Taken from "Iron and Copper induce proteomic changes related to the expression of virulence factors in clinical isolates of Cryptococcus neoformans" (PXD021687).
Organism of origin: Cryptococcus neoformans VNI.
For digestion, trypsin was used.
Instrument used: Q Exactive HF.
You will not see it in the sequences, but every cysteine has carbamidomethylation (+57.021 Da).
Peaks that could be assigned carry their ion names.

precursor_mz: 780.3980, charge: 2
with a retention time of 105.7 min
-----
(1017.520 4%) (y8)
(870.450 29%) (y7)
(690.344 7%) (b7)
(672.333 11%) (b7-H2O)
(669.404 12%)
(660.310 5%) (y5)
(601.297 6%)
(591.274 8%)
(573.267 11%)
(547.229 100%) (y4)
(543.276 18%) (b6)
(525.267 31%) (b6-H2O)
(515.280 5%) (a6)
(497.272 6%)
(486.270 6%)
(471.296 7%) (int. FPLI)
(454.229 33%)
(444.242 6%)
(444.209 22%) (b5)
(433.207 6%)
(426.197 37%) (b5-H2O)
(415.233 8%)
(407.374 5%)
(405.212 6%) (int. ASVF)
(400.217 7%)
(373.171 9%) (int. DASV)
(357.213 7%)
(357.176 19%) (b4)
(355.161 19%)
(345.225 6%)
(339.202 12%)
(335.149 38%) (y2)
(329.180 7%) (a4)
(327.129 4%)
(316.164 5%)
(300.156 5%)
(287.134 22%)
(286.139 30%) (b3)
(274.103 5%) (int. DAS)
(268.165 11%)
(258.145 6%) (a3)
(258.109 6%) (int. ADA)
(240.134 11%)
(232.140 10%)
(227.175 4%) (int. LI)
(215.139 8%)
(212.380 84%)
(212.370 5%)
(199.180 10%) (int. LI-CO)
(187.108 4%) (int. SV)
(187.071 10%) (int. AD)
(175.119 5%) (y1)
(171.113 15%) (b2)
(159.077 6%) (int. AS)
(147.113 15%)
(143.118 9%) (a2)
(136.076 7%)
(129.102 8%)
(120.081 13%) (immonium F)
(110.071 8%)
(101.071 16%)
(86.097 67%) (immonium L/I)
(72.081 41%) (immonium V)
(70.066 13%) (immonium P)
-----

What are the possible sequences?
VADASVFPLIPDCR
Reliability: 99%

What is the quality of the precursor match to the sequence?
The mass error is +0.1 ppm, as the calculated m/z is 780.3980.